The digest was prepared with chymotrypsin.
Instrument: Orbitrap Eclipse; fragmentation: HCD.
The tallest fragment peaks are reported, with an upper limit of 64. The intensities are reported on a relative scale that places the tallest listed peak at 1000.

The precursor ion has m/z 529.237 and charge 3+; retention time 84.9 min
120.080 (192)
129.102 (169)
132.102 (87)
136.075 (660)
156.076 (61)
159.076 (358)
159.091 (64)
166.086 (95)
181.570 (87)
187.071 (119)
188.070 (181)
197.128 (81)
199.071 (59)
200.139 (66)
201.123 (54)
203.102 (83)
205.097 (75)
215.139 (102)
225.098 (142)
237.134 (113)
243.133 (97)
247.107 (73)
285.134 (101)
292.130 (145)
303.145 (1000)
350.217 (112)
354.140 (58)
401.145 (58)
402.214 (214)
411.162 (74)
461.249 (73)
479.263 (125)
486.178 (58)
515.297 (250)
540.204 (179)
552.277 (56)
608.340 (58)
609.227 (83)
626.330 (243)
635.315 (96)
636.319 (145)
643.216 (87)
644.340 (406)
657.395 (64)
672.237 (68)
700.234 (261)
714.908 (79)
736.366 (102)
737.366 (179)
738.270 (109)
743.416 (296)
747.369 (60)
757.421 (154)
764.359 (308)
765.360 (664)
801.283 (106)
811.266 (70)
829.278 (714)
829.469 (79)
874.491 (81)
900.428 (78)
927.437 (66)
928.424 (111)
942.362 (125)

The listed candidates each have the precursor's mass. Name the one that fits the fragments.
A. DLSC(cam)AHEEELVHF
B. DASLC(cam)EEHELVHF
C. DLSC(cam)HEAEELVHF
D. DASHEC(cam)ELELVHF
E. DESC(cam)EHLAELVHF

D, that is, DASHEC(cam)ELELVHF. Compare the matched b and y ions: 6 for A, 7 for B, 6 for C, 12 for D and 6 for E.

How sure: very high
Peak identities: 166.086 -> y1 +F, 303.145 -> y2 +H, 402.214 -> y3 +V, 515.297 -> y4 +L, 644.340 -> y5 +E, 757.421 -> y6 +L, 187.071 -> b2 +DA, 411.162 -> b4 +SH, 540.204 -> b5 +E, 700.234 -> b6 +C(cam), 829.278 -> b7 +E, 942.362 -> b8 +L, 285.134 -> y2-H2O, 626.330 -> y5-H2O, 811.266 -> b7-H2O, 159.076 -> a2, 672.237 -> a6, 801.283 -> a7, 215.139 -> int. EL-CO, 225.098 -> int. SH, 237.134 -> int. VH, 243.133 -> int. EL, 350.217 -> int. LVH, 354.140 -> int. SHE, 479.263 -> int. ELVH, 120.080 -> Imm-F